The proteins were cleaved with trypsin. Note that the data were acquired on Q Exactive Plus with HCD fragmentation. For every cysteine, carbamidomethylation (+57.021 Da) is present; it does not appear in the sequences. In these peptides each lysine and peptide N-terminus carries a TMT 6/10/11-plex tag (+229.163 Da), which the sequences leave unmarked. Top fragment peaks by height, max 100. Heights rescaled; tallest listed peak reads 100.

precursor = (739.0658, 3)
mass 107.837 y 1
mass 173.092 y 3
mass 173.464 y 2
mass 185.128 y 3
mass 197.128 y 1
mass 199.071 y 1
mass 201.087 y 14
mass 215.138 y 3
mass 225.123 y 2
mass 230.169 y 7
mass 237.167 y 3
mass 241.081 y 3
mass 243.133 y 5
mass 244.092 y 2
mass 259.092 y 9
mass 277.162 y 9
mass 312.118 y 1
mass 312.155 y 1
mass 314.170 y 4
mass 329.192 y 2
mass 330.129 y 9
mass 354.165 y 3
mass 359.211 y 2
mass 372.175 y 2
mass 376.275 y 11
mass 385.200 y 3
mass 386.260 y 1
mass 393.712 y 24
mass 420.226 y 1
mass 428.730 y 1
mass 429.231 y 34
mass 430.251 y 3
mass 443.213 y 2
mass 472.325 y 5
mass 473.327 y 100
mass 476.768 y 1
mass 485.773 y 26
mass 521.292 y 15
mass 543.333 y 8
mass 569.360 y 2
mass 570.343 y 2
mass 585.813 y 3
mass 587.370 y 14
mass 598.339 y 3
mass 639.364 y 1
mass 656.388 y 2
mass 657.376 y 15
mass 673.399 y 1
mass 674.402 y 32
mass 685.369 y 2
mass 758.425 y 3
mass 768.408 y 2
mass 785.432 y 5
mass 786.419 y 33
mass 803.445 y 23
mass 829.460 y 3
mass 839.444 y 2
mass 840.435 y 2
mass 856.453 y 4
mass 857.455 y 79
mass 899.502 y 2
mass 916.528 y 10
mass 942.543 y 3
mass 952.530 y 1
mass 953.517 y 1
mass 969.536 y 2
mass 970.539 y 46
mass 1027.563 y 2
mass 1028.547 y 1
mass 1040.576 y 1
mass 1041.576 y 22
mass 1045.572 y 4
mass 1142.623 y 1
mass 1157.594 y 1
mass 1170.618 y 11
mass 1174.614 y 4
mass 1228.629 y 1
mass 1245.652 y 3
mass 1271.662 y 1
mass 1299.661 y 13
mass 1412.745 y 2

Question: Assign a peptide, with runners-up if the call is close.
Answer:
#1 EALNEALAEELESNPK (99%)

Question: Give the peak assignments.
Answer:
173.092	int. EA-CO
185.128	int. AL
201.087	int. EA
215.138	int. EL-CO
225.123	int. EL-H2O
230.169	whole tag
237.167	y(2)++
241.081	int. EE-H2O
243.133	int. EL
244.092	int. NE
259.092	int. EE
312.118	int. AEE-H2O
314.170	int. EAL
329.192	y(4)-NH3++
330.129	int. AEE
354.165	int. EEL-H2O
359.211	b(1)
372.175	int. EEL
376.275	y(1)
393.712	y(5)-NH3++
430.251	b(2)
443.213	int. LAEE
473.327	y(2)
543.333	b(3)
569.360	y(3)-H2O
570.343	y(3)-NH3
587.370	y(3)
639.364	b(4)-H2O
656.388	y(4)-H2O
657.376	b(4)
674.402	y(4)
758.425	a(5)
768.408	b(5)-H2O
785.432	y(5)-H2O
786.419	b(5)
803.445	y(5)
829.460	a(6)
839.444	b(6)-H2O
840.435	b(6)-NH3
857.455	b(6)
899.502	y(6)-NH3
916.528	y(6)
942.543	a(7)
952.530	b(7)-H2O
953.517	b(7)-NH3
970.539	b(7)
1027.563	y(7)-H2O
1028.547	y(7)-NH3
1041.576	b(8)
1045.572	y(7)
1142.623	a(9)
1157.594	y(8)-NH3
1170.618	b(9)
1174.614	y(8)
1228.629	y(9)-NH3
1245.652	y(9)
1271.662	a(10)
1299.661	b(10)
1412.745	b(11)

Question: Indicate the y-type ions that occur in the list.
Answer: y1, y2, y3, y4, y5, y6, y7, y8 and y9.

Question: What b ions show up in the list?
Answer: b1, b2, b3, b4, b5, b6, b7, b8, b9, b10 and b11.

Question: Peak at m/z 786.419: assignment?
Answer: Ion b(5) is the peak at m/z 786.419: the first 5 residues (EALNE), charge 1+.

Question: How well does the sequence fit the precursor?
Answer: Theory gives m/z 739.0668; the error is then -1.3 ppm.